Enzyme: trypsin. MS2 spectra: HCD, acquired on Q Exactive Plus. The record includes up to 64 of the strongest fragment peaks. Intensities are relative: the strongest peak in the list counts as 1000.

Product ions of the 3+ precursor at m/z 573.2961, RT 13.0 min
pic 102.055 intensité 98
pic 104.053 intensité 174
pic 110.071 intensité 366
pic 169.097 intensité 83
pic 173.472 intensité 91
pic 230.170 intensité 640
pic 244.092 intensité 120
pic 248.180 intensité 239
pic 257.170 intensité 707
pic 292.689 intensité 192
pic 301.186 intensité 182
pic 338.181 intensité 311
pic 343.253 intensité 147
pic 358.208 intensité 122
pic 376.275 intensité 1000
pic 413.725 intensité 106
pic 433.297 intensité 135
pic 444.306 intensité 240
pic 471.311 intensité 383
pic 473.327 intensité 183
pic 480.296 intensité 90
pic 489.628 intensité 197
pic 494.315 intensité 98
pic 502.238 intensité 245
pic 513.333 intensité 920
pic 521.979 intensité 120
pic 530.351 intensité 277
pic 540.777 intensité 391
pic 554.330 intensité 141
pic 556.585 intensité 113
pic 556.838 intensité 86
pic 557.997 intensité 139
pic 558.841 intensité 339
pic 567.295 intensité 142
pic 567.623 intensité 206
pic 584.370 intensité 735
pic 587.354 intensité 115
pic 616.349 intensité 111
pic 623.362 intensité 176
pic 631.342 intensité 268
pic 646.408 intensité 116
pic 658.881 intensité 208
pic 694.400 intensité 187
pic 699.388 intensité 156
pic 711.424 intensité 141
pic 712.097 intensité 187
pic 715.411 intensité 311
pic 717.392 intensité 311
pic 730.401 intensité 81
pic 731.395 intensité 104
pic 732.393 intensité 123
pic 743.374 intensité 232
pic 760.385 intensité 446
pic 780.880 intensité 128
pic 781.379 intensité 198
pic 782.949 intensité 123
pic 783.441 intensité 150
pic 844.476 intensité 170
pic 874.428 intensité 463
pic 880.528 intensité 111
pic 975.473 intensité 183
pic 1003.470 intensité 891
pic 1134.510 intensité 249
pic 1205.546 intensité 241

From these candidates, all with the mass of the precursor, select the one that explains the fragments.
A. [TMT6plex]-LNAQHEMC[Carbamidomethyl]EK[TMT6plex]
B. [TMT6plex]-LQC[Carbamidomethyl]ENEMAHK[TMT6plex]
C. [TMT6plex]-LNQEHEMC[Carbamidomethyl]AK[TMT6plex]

B. The counts of b and y ions that match are 2 for A, 15 for B and 2 for C.

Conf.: very strong, 99%
What each peak is: E immonium 102.055, M immonium 104.053, H immonium 110.071, whole tag 230.170, internal EN 244.092, y2^2+ 257.170, y3^2+ 292.689, b1 343.253, y4^2+ 358.208, y1 376.275, y5-H2O^2+ 413.725, b2 471.311, y2 513.333, parent-H2O^3+ 567.295, parent-NH3^3+ 567.623, y3 584.370, b3 631.342, y4 715.411, a4 732.393, b4 760.385, b5 874.428, a6 975.473, b6 1003.470, b7 1134.510, b8 1205.546